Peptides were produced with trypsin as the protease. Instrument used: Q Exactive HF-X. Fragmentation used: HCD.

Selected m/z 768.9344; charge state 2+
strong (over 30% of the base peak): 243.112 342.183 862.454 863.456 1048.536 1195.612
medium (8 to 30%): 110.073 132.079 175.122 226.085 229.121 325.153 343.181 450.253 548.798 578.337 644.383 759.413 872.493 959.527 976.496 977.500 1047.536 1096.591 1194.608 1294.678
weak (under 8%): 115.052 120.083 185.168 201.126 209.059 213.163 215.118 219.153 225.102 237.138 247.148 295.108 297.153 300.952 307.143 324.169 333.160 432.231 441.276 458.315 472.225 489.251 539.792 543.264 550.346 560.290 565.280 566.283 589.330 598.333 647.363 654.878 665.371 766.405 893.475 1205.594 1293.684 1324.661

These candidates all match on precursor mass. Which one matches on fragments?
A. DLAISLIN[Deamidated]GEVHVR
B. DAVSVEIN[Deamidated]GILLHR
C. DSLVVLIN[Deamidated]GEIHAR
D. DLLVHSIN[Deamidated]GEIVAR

D (DLLVHSIN[Deamidated]GEIVAR). In terms of matched b and y ions, the counts are 3 for A, 1 for B, 1 for C and 14 for D.

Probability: 0.99
What each peak is: y1 = 175.12, y4 = 458.32, y6 = 644.38, y7 = 759.41, y8 = 872.49, y9 = 959.53, y10 = 1096.59, y10^2 = 548.80, y11^2 = 598.33, y12^2 = 654.88, b2 = 229.12, b4 = 441.28, b5 = 578.34, b6 = 665.37, y10-H2O^2 = 539.79, y11-H2O^2 = 589.33, b6-H2O = 647.36, a2 = 201.13, a5 = 550.35, VHS internal = 324.17, H immonium = 110.07